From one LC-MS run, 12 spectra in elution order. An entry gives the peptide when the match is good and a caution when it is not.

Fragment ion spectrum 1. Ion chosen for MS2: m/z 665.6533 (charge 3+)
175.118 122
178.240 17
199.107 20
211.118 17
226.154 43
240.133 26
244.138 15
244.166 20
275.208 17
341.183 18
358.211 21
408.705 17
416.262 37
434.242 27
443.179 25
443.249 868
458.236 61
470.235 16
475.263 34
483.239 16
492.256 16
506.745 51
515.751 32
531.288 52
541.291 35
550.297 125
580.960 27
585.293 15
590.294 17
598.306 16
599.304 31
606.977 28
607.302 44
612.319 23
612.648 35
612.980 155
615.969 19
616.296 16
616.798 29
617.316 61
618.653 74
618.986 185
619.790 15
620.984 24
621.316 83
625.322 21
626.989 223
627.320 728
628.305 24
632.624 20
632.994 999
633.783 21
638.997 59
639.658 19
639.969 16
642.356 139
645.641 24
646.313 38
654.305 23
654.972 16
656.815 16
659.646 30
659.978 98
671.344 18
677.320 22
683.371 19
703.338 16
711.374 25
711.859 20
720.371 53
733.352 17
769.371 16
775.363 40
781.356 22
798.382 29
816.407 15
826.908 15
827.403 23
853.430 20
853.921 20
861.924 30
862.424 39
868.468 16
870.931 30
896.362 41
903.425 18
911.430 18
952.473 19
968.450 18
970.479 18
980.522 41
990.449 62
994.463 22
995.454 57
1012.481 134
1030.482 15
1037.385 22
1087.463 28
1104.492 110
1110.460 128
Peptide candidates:
* ARTES[Phospho]RDVDSRPEIQR | 90%
Identified fragments:
175.118,y1
211.118,b2-NH3
244.138,SR internal
416.262,y3
434.242,y7-H2O 2+
443.249,y7 2+
458.236,b4
470.235,SRPE internal
506.745,b9-H3PO4 2+
541.291,y9-H2O 2+
550.297,y9 2+
628.305,b11-H3PO4 2+
632.994,precursor-H3PO4 3+
642.356,y5
659.646,precursor-H2O 3+
659.978,precursor-NH3 3+
720.371,y12-H3PO4 2+
798.382,b7-H3PO4
861.924,b15-H3PO4 2+
862.424,b15-H3PO4 2+ isotope
868.468,y7-NH3
896.362,b7
1012.481,b9-H3PO4
1110.460,b9

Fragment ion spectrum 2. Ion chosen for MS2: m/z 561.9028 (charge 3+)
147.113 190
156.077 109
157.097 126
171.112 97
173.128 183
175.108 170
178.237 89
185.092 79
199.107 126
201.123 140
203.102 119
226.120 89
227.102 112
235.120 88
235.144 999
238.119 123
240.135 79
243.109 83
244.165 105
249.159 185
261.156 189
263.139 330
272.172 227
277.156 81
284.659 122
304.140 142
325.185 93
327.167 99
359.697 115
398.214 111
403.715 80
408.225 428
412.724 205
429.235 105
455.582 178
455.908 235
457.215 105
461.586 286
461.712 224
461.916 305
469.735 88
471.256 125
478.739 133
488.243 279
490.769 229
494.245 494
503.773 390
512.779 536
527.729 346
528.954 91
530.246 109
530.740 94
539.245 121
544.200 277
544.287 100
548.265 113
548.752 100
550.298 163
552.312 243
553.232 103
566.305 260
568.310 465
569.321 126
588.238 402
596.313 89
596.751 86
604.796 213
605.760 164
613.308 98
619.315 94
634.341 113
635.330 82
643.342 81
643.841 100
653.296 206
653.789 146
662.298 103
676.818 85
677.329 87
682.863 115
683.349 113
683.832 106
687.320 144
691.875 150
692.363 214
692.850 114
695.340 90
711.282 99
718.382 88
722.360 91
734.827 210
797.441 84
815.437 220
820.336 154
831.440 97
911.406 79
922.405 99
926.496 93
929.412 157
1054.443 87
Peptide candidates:
* VYISS[Phospho]PHSS[Phospho]PAHNK | 70%
* VYIS[Phospho]SPHSS[Phospho]PAHNK | 15%
* VYISS[Phospho]PHS[Phospho]SPAHNK | 10%
Identified fragments for the leading candidate:
147.113,y1
235.144,a2
261.156,y2
263.139,b2
398.214,y3
478.739,y9-H3PO4 2+
527.729,y9 2+
566.305,y5
605.760,y11-H3PO4 2+
635.330,y6-H3PO4
662.298,y12-H3PO4 2+
711.282,y12 2+
722.360,y7-H3PO4
820.336,y7
1054.443,y9

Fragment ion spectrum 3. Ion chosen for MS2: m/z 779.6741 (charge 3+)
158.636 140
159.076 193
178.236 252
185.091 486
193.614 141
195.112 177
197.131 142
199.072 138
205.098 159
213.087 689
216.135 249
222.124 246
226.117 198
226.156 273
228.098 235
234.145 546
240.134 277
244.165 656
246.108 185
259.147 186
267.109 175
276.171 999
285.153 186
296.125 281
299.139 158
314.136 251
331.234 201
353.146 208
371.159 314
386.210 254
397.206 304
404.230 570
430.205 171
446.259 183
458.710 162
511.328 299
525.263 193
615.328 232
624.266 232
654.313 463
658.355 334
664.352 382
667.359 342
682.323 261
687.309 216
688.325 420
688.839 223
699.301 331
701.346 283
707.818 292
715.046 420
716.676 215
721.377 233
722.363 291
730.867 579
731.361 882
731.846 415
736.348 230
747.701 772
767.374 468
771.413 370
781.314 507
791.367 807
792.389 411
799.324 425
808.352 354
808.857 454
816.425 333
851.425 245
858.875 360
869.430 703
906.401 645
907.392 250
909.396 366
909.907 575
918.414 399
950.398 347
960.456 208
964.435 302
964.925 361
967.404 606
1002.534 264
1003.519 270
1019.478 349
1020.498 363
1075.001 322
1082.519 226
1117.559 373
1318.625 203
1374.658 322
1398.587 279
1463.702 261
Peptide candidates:
* FKQTTGSGS[Phospho]SQELDHEQYSK | 25%
* FKQTTGSGSS[Phospho]QELDHEQYSK | 25%
* FKQTTGS[Phospho]GSSQELDHEQYSK | 20%
* FKQT[Phospho]TGSGSSQELDHEQYSK | 10%
Identified fragments for the leading candidate:
193.614,b3-H2O 2+
216.135,y2-H2O
228.098,TGS-H2O internal
234.145,y2
246.108,TGS internal
259.147,b2-NH3
276.171,b2
397.206,y3
404.230,b3
525.263,y4
654.313,y5
682.323,y11 2+
791.367,y6
906.401,y7
918.414,y17-H3PO4 2+
967.404,y17 2+
1019.478,y8

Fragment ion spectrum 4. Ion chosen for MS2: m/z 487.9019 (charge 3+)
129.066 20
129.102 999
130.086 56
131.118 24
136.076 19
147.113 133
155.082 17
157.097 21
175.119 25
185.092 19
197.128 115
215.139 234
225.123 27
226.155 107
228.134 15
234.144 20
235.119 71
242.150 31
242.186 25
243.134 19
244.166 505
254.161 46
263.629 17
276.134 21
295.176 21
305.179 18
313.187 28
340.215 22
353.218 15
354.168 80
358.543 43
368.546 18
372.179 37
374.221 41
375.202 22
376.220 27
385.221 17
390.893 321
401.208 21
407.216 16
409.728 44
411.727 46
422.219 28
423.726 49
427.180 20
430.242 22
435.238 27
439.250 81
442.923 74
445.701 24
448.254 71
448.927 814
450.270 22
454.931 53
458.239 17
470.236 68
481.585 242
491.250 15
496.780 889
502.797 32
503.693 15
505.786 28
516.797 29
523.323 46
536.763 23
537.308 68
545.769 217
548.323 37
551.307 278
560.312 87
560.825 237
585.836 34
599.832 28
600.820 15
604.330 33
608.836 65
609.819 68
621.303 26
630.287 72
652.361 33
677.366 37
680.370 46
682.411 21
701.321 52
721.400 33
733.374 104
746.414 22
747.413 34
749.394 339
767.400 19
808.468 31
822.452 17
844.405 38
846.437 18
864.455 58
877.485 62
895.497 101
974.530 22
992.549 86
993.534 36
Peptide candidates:
* HPHPGSS[Phospho]PEVLPK | 90%
* HPHPGS[Phospho]SPEVLPK | 5%
Identified fragments for the leading candidate:
129.102,y1-H2O
130.086,y1-NH3
147.113,y1
226.155,y2-H2O
235.119,b2
244.166,y2
263.629,b5 2+
354.168,b3-H2O
372.179,b3
376.220,y7-H3PO4 2+
503.693,b9 2+
536.763,y10-H2O 2+
682.411,y6
895.497,y9-H3PO4
992.549,y10-H3PO4

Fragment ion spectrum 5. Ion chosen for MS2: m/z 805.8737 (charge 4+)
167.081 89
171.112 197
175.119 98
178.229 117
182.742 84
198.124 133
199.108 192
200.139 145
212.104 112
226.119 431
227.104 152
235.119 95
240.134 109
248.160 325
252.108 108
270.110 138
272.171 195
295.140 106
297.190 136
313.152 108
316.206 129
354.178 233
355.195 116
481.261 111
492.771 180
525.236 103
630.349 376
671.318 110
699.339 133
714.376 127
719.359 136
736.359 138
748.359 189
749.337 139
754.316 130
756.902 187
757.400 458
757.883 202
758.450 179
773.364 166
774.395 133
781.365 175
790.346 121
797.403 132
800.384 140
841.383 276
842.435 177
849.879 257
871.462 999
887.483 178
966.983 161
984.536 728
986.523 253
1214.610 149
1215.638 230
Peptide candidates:
* TPNHDGGKHTEPNETT[Phospho]PLTEPEKGPVETK | 50%
* TPNHDGGKHT[Phospho]EPNETTPLTEPEKGPVETK | 25%
* TPNHDGGKHTEPNET[Phospho]TPLTEPEKGPVETK | 10%
* T[Phospho]PNHDGGKHTEPNETTPLTEPEKGPVETK | 5%
Identified fragments for the leading candidate:
171.112,a2
199.108,b2
248.160,y2
295.140,b3-H2O
313.152,b3
355.195,PEK internal
492.771,y9 2+
630.349,y6
758.450,y7
790.346,b8-NH3
849.879,b16-H3PO4 2+
887.483,y8
984.536,y9
1214.610,y11

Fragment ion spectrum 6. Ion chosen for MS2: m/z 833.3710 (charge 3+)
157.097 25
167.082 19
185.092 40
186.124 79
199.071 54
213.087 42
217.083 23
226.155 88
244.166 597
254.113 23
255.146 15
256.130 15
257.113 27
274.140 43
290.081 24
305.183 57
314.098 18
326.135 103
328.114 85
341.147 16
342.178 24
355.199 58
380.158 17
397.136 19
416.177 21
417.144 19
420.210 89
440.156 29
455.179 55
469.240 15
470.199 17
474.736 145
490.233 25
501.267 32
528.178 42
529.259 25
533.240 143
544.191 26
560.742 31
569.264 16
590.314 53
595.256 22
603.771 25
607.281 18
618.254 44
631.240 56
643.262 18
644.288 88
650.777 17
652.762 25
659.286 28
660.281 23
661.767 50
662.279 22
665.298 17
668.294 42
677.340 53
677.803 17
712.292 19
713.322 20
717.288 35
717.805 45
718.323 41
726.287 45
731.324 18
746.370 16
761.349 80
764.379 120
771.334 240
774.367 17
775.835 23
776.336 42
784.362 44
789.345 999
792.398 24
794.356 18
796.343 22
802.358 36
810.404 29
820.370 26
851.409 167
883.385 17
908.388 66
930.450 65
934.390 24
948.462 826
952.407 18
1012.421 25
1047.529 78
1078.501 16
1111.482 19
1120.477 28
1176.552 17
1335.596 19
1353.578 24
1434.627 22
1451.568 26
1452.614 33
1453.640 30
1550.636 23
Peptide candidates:
* GKSS[Phospho]PKENPDDSEVPSSSGIDSAK | 85%
* GKS[Phospho]SPKENPDDSEVPSSSGIDSAK | 15%
Identified fragments for the leading candidate:
186.124,b2
255.146,b3-H2O
256.130,b3-NH3
305.183,y3
328.114,PDD internal
341.147,ENP internal
342.178,b4-H3PO4
355.199,PKE internal
416.177,PSSSG internal
420.210,y4
440.156,b4
469.240,PKEN internal
474.736,y10 2+
529.259,PSSSGI internal
544.191,PDDSE internal
560.742,b10 2+
569.264,b11-H3PO4 2+
590.314,y6
618.254,b11 2+
643.262,PDDSEV internal
652.762,b12-H2O 2+
661.767,b12 2+
665.298,b6
677.340,y7
717.288,b13-H2O 2+
726.287,b13 2+
746.370,y8-H2O
764.379,y8
776.336,b7-H2O
810.404,b8-H3PO4
851.409,y9
908.388,b8
930.450,y10-H2O
948.462,y10
1047.529,y11
1120.477,b10
1353.578,b13-H3PO4
1451.568,b13
1550.636,b14

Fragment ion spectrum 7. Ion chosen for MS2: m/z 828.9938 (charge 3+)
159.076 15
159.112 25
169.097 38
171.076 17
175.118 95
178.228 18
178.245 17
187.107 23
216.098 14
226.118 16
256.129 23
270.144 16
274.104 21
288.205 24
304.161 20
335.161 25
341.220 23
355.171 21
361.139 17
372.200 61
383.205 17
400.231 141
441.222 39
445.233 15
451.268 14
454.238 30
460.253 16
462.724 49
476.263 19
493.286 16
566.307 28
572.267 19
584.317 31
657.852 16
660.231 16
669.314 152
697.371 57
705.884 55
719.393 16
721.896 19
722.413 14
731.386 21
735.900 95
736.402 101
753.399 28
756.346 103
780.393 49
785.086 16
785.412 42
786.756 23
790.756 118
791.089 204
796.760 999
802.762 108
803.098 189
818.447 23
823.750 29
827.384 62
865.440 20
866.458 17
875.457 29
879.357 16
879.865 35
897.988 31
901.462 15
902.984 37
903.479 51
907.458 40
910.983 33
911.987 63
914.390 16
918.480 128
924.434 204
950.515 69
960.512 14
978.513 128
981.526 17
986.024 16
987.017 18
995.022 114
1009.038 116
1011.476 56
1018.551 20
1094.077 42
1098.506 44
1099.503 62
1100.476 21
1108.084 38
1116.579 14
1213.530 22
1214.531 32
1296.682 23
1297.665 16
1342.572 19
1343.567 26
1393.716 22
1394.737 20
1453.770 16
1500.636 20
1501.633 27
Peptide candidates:
* VSTGDTS[Phospho]PC[Carbamidomethyl]GTEDSSPASPMHER | 70%
* VSTGDT[Phospho]SPC[Carbamidomethyl]GTEDSSPASPMHER | 15%
* VST[Phospho]GDTSPC[Carbamidomethyl]GTEDSSPASPMHER | 5%
Identified fragments for the leading candidate:
159.112,a2
169.097,b2-H2O
175.118,y1
187.107,b2
270.144,b3-H2O
304.161,y2
335.161,y5 2+
441.222,y3
462.724,y8 2+
572.267,y4
669.314,y5
756.346,y6
827.384,y7
879.357,y16 2+
924.434,y8
1011.476,y9
1098.506,y10
1213.530,y11
1214.531,y11 isotope
1342.572,y12
1343.567,y12 isotope
1500.636,y14
1501.633,y14 isotope

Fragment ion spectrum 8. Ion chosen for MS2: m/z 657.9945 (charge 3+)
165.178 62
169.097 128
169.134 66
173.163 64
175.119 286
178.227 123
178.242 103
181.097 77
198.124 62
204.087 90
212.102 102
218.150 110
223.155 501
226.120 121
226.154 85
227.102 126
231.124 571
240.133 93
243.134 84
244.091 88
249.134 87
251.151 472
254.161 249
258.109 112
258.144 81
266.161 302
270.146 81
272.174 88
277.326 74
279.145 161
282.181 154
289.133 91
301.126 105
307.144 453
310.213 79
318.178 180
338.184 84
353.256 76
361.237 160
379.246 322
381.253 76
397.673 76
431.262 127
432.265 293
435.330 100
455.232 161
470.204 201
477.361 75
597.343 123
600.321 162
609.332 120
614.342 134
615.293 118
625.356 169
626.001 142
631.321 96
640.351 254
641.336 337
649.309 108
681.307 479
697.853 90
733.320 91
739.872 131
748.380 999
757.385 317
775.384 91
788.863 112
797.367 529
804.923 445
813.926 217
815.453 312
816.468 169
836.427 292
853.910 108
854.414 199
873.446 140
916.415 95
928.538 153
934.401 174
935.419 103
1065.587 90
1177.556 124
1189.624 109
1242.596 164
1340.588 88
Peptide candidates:
* KHIPRPPQLGS[Phospho]PNYC[Carbamidomethyl]K | 90%
Identified fragments:
249.134,b2-NH3
266.161,b2
289.133,y2-H2O
307.144,y2
361.237,b3-H2O
379.246,b3
470.204,y3
597.343,b11-H3PO4 2+
615.293,y15 3+
681.307,y5
748.380,y13-H3PO4 2+
788.863,y13-NH3 2+
797.367,y13 2+
804.923,y14-H3PO4 2+
853.910,y14 2+
854.414,y14 2+ isotope
873.446,y15-H3PO4 2+
1242.596,y11-H3PO4
1340.588,y11

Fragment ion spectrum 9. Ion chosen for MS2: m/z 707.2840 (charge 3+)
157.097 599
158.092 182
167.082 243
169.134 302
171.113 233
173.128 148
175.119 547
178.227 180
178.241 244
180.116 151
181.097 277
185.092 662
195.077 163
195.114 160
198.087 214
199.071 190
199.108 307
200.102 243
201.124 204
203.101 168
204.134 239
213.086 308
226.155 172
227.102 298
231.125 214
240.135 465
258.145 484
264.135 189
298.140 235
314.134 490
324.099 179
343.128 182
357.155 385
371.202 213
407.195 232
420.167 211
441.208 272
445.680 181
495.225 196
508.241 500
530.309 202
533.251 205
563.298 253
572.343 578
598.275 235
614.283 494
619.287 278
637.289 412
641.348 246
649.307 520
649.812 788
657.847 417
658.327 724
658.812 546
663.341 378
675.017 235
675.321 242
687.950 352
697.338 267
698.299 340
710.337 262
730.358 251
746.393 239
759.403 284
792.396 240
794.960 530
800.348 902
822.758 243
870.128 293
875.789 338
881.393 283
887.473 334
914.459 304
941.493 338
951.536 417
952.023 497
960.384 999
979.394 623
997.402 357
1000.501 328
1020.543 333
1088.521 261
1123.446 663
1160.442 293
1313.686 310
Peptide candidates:
* TTRS[Phospho]PDTSAYC[Carbamidomethyl]YETMEK | 60%
* T[Phospho]TRSPDTSAYC[Carbamidomethyl]YETMEK | 20%
* TTRSPDT[Phospho]SAYC[Carbamidomethyl]YETMEK | 10%
* TT[Phospho]RSPDTSAYC[Carbamidomethyl]YETMEK | 10%
Identified fragments for the leading candidate:
185.092,b2-H2O
203.101,b2
258.145,y2-H2O
314.134,PDT internal
407.195,y3
420.167,b7 2+
508.241,y4
619.287,y5-H2O
637.289,y5
800.348,y6
960.384,y7
979.394,b9-H2O
997.402,b9
1123.446,y8
1160.442,b10

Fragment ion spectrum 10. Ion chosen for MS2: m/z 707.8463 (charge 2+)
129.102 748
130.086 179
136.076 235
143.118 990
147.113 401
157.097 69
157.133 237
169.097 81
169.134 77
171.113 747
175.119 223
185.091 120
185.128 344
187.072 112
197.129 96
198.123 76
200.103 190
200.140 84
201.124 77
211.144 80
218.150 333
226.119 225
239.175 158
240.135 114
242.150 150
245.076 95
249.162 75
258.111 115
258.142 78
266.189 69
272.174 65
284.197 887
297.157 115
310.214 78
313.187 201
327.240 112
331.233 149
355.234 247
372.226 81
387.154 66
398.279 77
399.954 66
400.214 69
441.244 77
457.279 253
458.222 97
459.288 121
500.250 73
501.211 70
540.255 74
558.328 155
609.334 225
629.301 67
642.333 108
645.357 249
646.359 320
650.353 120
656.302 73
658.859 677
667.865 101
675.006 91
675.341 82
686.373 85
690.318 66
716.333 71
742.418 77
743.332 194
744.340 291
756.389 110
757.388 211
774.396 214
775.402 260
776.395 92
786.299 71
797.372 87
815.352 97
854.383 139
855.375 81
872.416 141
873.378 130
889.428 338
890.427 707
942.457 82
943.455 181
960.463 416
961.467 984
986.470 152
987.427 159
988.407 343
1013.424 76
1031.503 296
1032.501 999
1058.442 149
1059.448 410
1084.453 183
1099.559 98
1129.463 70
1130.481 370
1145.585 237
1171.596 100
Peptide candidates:
* RNS[Phospho]NAYGIGALAK | 90%
Identified fragments:
129.102,y1-H2O
130.086,y1-NH3
136.076,Imm-Y
147.113,y1
200.140,y2-H2O
201.124,y2-NH3
218.150,y2
331.233,y3
458.222,b9-H3PO4 2+
459.288,y5
658.859,precursor-H3PO4 2+
786.299,b6
986.470,b10-H3PO4
1013.424,b9
1084.453,b10
1099.559,b11-H3PO4

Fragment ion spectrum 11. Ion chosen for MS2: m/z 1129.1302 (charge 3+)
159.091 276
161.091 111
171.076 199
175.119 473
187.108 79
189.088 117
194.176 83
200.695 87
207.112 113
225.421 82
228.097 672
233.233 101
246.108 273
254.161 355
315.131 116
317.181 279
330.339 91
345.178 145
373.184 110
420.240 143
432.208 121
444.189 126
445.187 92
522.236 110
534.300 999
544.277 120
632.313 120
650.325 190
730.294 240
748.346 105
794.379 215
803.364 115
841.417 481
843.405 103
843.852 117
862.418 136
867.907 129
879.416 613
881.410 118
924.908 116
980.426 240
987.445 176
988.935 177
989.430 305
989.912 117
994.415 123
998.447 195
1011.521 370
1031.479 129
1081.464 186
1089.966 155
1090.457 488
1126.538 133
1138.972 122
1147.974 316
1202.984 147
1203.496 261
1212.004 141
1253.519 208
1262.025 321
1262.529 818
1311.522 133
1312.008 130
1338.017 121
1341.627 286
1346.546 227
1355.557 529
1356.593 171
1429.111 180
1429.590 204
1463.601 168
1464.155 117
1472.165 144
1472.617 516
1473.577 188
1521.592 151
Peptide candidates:
* STGVSFWTQDSDENEQERQS[Phospho]DTEDGSSKR | 55%
* STGVSFWTQDS[Phospho]DENEQERQSDTEDGSSKR | 30%
* another sequence or form | 15%
Identified fragments for the leading candidate:
159.091,Imm-W
161.091,a2
171.076,b2-H2O
175.119,y1
189.088,b2
228.097,b3-H2O
246.108,b3
317.181,a4
345.178,b4
432.208,b5
522.236,SFWT internal
534.300,y5
879.416,y8
988.935,y17-H3PO4 2+
989.430,y17-H3PO4 2+ isotope
1089.966,y19-H3PO4 2+
1262.025,y22-H3PO4 2+
1262.529,y22-H3PO4 2+ isotope

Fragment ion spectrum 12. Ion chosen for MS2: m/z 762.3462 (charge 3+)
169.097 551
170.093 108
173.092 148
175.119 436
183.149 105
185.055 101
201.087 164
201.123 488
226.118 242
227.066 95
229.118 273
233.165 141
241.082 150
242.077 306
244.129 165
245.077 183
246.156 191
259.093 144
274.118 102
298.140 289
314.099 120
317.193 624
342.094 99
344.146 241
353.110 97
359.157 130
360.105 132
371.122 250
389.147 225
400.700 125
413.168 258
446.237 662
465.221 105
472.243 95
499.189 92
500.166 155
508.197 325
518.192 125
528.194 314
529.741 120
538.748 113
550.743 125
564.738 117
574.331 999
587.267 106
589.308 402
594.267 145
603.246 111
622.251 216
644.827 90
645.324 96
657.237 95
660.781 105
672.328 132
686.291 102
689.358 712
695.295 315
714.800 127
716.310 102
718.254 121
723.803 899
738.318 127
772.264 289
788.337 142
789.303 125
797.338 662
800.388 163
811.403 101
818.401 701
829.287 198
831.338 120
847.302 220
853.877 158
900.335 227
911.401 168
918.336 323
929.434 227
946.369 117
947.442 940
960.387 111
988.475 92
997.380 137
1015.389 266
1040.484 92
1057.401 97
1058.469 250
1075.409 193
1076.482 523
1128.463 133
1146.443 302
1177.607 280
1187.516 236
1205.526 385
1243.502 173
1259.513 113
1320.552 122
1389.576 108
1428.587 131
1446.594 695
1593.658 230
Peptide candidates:
* [Gln->pyro-Glu]-QS[Phospho]LSSADNLEPDVQGHQVAAR | 60%
* [Gln->pyro-Glu]-QSLS[Phospho]SADNLEPDVQGHQVAAR | 15%
* [Gln->pyro-Glu]-QSLSS[Phospho]ADNLEPDVQGHQVAAR | 10%
Identified fragments for the leading candidate:
175.119,y1
246.156,y2
317.193,y3
589.308,y11 2+
644.827,y12-H2O 2+
645.324,y12-H2O 2+ isotope
1177.607,y11

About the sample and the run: In terms of species, the sample is from Mus musculus. Experimental condition: strain: C57; material: sensorimotor cortex homogenate; treatment: alpha-synuclein preformed fibrils; time: 3 months post-injection; extract: phosphopeptide enrichment (PolyMAC). Protease for the digest: trypsin. Recorded with HCD fragmentation (instrument: Orbitrap Fusion Lumos).